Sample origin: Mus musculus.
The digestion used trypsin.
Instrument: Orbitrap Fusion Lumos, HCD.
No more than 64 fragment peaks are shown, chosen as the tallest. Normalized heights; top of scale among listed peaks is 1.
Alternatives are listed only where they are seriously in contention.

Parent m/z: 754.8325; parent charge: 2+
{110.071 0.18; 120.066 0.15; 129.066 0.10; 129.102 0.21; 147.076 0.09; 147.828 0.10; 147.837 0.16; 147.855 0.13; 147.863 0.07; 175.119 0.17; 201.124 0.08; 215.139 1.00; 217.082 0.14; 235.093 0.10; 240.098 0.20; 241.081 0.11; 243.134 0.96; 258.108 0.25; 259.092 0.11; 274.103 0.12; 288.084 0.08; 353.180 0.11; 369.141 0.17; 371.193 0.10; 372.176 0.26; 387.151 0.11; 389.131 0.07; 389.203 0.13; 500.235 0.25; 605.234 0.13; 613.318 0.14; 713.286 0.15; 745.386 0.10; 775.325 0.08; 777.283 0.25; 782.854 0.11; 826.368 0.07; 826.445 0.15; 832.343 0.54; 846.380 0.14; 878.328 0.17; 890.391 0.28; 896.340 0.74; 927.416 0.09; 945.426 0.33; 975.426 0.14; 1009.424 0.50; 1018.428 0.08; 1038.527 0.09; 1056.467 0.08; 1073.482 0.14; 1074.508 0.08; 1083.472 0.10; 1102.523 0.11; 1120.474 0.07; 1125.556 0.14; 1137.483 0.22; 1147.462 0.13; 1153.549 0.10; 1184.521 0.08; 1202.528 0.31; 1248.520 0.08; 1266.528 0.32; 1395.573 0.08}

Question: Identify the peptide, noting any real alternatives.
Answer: LEEQLGRM[Oxidation]EN[Deamidated]GDT, probability 99%

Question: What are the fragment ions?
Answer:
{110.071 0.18 ?; 120.066 0.15 y1; 129.066 0.10 ?; 129.102 0.21 ?; 147.076 0.09 ?; 147.828 0.10 ?; 147.837 0.16 ?; 147.855 0.13 ?; 147.863 0.07 ?; 175.119 0.17 ?; 201.124 0.08 ?; 215.139 1.00 a2; 217.082 0.14 y2-H2O; 235.093 0.10 y2; 240.098 0.20 internal EQ-H2O; 241.081 0.11 internal EE-H2O; 243.134 0.96 b2; 258.108 0.25 internal EQ; 259.092 0.11 internal EE; 274.103 0.12 y3-H2O; 288.084 0.08 internal N[Deamidated]GD; 353.180 0.11 internal EQL-H2O; 369.141 0.17 internal EEQ-H2O; 371.193 0.10 internal EQL; 372.176 0.26 b3; 387.151 0.11 internal EEQ; 389.131 0.07 y4-H2O; 389.203 0.13 ?; 500.235 0.25 b4; 605.234 0.13 ?; 613.318 0.14 b5; 713.286 0.15 ?; 745.386 0.10 ?; 775.325 0.08 y7-CH4SO; 777.283 0.25 ?; 782.854 0.11 ?; 826.368 0.07 ?; 826.445 0.15 b7; 832.343 0.54 y8-CH4SO; 846.380 0.14 ?; 878.328 0.17 y8-H2O; 890.391 0.28 ?; 896.340 0.74 y8; 927.416 0.09 ?; 945.426 0.33 y9-CH4SO; 975.426 0.14 ?; 1009.424 0.50 y9; 1018.428 0.08 ?; 1038.527 0.09 b9-CH4SO; 1056.467 0.08 ?; 1073.482 0.14 y10-CH4SO; 1074.508 0.08 ?; 1083.472 0.10 ?; 1102.523 0.11 b9; 1120.474 0.07 ?; 1125.556 0.14 ?; 1137.483 0.22 y10; 1147.462 0.13 ?; 1153.549 0.10 b10-CH4SO; 1184.521 0.08 ?; 1202.528 0.31 y11-CH4SO; 1248.520 0.08 y11-H2O; 1266.528 0.32 y11; 1395.573 0.08 y12}

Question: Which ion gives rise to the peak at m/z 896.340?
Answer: Peak m/z 896.340 -> y8: the last 8 residues (GRMENGDT), charge 1+.

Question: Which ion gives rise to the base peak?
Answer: m/z 215.139 = a2; the first 2 residues (LE), charge 1+, minus CO.

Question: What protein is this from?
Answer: Coronin-1B (Coro1b, Q9WUM3), residues 472 to 484.